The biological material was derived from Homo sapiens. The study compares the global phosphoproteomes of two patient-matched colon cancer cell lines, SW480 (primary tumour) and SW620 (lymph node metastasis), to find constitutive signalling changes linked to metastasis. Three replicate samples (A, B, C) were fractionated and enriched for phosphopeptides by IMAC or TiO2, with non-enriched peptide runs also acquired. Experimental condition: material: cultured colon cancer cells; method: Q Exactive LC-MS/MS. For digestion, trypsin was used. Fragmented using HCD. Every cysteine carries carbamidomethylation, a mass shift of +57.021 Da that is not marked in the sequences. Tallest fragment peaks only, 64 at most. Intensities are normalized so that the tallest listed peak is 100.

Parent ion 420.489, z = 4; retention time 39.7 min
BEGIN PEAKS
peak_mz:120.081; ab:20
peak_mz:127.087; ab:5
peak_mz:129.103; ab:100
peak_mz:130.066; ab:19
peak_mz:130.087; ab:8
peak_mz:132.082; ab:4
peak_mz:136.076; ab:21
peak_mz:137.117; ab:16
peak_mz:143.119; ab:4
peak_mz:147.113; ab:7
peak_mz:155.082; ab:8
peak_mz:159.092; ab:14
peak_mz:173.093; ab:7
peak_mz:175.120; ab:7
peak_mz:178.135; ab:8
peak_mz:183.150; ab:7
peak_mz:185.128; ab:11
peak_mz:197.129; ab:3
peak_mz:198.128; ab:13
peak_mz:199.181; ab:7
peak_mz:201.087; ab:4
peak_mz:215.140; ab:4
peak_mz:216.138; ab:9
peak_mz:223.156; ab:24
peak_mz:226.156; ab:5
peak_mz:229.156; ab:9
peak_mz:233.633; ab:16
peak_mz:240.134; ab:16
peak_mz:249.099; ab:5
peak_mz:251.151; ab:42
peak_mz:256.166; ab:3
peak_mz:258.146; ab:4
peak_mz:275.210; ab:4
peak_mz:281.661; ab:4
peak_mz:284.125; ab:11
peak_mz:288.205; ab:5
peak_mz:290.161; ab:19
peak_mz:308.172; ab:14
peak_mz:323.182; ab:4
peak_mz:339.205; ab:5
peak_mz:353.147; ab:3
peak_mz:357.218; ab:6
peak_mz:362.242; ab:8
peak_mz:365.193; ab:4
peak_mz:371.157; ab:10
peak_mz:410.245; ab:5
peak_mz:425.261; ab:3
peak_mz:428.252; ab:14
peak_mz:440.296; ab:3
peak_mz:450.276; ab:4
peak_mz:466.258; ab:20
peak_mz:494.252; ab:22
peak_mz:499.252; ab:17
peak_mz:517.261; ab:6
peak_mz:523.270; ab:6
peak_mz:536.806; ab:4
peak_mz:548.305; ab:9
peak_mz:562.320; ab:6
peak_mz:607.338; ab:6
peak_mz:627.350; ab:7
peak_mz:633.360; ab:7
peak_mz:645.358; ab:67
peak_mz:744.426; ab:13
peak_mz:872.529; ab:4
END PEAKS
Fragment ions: 147.113 -> y1+ +K; 275.210 -> y2+ +K; 362.242 -> y3+ +S; 548.305 -> y5+ +GE; 645.358 -> y6+ +P; 323.182 -> y6++; 744.426 -> y7+ +V; 872.529 -> y8+ +K; 536.806 -> y10++ +AE; 251.151 -> b2+ +HL; 308.172 -> b3+ +G; 494.252 -> b4+ +W; 607.338 -> b5+ +L; 129.103 -> y1-H2O+; 130.087 -> y1-NH3+; 627.350 -> y6-H2O+; 428.252 -> y8-NH3++; 290.161 -> b3-H2O+; 223.156 -> a2+; 466.258 -> a4+; 284.125 -> internal PGE; 371.157 -> internal PGES; 499.252 -> internal PGESK; 159.092 -> imm(W)
Sequence: HLGWLAEKVPGESKK, 99%
Modified residues: none
Monoisotopic mass: 1677.9202 Da
Explained intensity: 60%
Cleavages seen: 11 of 14
Source protein: Beta-1-syntrophin (SNTB1, Q13884)
Location: 325-339
Stretches of unproven order: H1-L2, A6-E7, G11-E12